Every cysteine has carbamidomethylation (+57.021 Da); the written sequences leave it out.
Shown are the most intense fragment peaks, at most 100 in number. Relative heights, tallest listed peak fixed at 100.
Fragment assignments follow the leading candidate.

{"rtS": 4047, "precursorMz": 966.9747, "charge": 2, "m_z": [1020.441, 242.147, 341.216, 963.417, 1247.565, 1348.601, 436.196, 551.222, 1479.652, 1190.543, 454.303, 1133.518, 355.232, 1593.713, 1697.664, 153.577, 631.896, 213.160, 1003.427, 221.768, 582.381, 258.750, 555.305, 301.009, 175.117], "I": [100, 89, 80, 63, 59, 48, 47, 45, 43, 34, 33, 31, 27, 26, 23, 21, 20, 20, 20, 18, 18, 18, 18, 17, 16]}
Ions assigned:
| m/z | ion |
|---|---|
| 1020.441 | y9 |
| 242.147 | b3 |
| 341.216 | b4 |
| 963.417 | y8 |
| 1247.565 | y12 |
| 1348.601 | y13 |
| 436.196 | y3 |
| 551.222 | y4 |
| 1479.652 | y14 |
| 1190.543 | y11 |
| 454.303 | b5 |
| 1133.518 | y10 |
| 213.160 | internal-VI |
| 1003.427 | y9-NH3 |
| 175.117 | y1 |
First choice: AAVVIMTGGLGPTVDDCTR (confidence 0.99)
Calculated monoisotopic mass: 1931.9445 Da
Precursor mass error: -5.0 ppm
Matched intensity: 78%
Backbone bonds with an ion: 12 of 18
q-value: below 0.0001
Taxon: Nitrospira moscoviensis
Residues the ladder does not order: A1-V3, P12-D15, C17-T18

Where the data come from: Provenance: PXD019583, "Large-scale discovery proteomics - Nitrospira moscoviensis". The sample was prepared from Nitrospira moscoviensis. Experimental condition: run type: fraction series; strain: M-1; genome: NZ_CP011801.1; material: cells; medium: NOB mineral salts medium with nitrite; setting: membrane bioreactor, steady state; extract: soluble protein fraction, high pH reversed-phase fractionated; fraction: high pH fraction 8. Peptides were generated by digestion with trypsin. Instrument used: Q Exactive.